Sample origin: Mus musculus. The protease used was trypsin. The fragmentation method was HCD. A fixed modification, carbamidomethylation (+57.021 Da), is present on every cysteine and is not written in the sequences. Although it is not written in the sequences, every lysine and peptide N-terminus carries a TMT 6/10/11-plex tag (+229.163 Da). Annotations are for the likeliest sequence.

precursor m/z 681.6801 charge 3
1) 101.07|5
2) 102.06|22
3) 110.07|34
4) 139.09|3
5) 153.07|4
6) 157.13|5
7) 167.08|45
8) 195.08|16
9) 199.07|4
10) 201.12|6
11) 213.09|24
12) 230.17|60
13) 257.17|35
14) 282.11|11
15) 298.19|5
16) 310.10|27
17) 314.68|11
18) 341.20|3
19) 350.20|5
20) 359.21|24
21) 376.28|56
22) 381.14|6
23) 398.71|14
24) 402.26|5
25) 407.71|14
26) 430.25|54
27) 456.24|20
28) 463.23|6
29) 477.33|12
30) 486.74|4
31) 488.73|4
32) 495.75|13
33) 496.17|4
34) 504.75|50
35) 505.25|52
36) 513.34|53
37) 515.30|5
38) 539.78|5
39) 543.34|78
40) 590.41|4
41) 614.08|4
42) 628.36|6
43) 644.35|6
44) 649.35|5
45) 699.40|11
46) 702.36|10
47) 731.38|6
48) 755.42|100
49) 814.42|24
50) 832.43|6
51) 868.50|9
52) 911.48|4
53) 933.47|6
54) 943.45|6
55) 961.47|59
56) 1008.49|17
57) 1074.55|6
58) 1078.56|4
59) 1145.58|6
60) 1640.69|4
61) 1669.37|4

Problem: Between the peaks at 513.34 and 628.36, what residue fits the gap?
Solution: It works out to 115.02, which fits aspartate (D) (residue mass 115.03).

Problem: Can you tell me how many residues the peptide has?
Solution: 14 amino acid residues.

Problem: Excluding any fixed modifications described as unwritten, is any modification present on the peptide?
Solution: Yes. Modification entry: phosphorylation on S8.

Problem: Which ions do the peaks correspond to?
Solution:
376.28,y1
513.34,y2
257.17,y2^2
628.36,y3
314.68,y3^2
699.40,y4
350.20,y4^2
814.42,y5
407.71,y5^2
911.48,y6
456.24,y6^2
359.21,b1
430.25,b2
543.34,b3
755.42,b5
868.50,b6
341.20,y4-H2O^2
402.26,a2
213.09,PD internal
102.06,imm(E)
110.07,imm(H)
230.17,intact tag

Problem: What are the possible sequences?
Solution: EALPDLPS[Phospho]PDADHK - 0.99

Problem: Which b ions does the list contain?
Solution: b1, b2, b3, b5 and b6.

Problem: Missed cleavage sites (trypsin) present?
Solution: Missed sites: 0.

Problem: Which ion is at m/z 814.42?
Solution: m/z 814.42 = y5; the last 5 residues (DADHK), charge 1+.

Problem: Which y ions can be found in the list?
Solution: y1, y2, y3, y4, y5 and y6.